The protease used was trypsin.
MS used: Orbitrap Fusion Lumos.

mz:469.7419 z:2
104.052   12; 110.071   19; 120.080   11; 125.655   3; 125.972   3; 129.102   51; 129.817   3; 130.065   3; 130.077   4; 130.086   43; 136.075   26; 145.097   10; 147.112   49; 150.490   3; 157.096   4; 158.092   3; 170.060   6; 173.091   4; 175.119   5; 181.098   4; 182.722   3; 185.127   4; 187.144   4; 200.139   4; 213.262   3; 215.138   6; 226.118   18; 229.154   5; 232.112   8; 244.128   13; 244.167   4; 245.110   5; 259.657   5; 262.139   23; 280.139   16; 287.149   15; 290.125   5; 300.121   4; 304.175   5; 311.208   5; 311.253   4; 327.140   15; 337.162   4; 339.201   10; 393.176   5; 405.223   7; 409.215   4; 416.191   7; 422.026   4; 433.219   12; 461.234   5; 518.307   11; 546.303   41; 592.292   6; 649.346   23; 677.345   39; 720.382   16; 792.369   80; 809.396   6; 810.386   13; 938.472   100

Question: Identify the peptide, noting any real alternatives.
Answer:
1) FRELMDK 0.98

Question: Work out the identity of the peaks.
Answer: 104.052: immonium M | 120.080: immonium F | 129.102: y1-H2O | 130.086: y1-NH3 | 147.112: y1 | 244.128: y2-H2O | 245.110: y2-NH3 | 262.139: y2 | 287.149: b2-NH3 | 304.175: b2 | 393.176: y3 | 405.223: a3 | 416.191: b3-NH3 | 433.219: b3 | 518.307: a4 | 546.303: b4 | 649.346: a5 | 677.345: b5 | 792.369: b6 | 938.472: prec

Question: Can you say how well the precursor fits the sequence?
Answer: Compared with the calculated m/z (469.7418), the error amounts to +0.1 ppm.